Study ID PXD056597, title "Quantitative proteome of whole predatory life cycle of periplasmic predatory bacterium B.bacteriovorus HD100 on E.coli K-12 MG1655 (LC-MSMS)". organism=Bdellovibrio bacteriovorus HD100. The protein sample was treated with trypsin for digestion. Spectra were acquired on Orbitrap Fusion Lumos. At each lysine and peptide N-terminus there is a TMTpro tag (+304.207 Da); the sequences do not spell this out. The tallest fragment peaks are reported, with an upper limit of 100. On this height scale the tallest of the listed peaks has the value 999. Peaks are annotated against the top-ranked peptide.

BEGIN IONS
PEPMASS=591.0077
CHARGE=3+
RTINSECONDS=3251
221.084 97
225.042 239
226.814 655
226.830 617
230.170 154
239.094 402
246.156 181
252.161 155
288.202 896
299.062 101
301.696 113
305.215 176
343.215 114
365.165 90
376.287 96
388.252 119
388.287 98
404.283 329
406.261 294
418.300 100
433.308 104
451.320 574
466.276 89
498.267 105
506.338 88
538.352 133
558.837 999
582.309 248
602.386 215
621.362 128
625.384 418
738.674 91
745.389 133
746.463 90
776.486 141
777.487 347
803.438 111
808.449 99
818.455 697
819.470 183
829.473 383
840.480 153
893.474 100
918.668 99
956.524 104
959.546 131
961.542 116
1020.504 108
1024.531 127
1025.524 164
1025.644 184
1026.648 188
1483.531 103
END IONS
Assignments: 451.320 is y1, 538.352 is y2, 625.384 is y3, 840.480 is y6, 406.261 is b1, 602.386 is b3, 818.455 is b5, 433.308 is y1-H2O, 305.215 is whole tag
Top candidate: TPVTDIGSASSK, probability 99%
Precursor error: -0.4 ppm
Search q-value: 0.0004
Protein match: Lipoprotein (Bd1272, Q6MNI2)
Precursor neutral mass: 1770.001 Da
Order not fixed by the main ion series: P2-V3, T4-D5, G7-A9